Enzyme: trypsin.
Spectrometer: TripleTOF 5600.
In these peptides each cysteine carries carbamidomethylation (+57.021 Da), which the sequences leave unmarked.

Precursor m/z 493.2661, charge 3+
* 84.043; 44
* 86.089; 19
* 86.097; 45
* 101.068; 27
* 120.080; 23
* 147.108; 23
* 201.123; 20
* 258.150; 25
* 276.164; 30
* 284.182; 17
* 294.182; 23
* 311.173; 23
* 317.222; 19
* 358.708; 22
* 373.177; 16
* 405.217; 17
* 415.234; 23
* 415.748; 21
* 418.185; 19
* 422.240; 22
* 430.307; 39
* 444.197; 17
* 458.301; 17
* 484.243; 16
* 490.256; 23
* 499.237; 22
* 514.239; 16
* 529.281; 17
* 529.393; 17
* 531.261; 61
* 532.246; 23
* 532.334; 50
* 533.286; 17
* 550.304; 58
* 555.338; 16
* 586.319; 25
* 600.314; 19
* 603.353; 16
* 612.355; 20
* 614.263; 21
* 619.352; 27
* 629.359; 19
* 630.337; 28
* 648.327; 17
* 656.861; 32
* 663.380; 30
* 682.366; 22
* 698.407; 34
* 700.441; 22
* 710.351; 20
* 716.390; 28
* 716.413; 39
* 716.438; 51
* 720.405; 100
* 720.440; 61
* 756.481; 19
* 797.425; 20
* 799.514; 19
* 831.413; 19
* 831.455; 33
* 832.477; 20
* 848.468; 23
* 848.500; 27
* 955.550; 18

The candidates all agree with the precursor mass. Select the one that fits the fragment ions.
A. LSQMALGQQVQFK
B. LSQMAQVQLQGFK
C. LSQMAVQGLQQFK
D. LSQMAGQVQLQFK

C, which is LSQMAVQGLQQFK. How many b and y ions match? 4 for A, 4 for B, 9 for C and 5 for D.

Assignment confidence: confident, 99%
Marked peaks:
immonium L/I 86.097
immonium F 120.080
b2 201.123
y2 294.182
b3-H2O 311.173
y3-NH3 405.217
y3 422.240
b5-NH3 514.239
b5 531.261
y4 550.304
b6 630.337
y5 663.380
y6 720.405
y7 848.468